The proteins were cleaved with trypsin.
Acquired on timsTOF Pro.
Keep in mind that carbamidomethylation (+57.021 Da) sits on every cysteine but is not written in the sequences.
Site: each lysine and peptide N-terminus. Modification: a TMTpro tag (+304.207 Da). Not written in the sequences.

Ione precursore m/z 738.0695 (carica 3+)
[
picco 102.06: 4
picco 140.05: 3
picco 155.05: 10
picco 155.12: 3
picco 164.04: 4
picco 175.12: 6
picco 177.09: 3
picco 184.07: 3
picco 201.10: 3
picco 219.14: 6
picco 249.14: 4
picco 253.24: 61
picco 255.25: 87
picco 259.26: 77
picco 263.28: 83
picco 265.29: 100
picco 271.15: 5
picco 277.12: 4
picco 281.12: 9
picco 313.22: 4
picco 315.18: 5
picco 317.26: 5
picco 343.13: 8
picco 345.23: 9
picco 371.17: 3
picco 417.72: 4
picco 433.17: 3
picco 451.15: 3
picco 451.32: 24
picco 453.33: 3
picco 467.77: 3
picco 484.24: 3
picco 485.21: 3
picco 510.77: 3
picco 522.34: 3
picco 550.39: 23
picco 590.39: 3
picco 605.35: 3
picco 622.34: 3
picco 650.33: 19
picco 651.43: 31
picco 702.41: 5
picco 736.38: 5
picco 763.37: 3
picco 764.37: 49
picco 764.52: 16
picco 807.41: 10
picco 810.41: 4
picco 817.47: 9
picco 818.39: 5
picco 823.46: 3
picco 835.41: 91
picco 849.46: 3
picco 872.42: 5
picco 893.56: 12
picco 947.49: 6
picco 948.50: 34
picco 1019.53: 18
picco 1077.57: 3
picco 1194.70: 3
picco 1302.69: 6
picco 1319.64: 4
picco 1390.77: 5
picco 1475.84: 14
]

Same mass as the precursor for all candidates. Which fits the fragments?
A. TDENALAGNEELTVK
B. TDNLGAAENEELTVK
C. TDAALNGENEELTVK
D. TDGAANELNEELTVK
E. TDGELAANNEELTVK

The peptide is TDENALAGNEELTVK (A).

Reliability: 99%
Ion assignments:
m/z 451.32: y1
m/z 550.39: y2
m/z 622.34: a3
m/z 650.33: b3
m/z 651.43: y3
m/z 736.38: a4
m/z 764.37: b4
m/z 764.52: y4
m/z 807.41: a5
m/z 818.39: b5-NH3
m/z 835.41: b5
m/z 893.56: y5
m/z 948.50: b6
m/z 1019.53: b7
m/z 1319.64: b10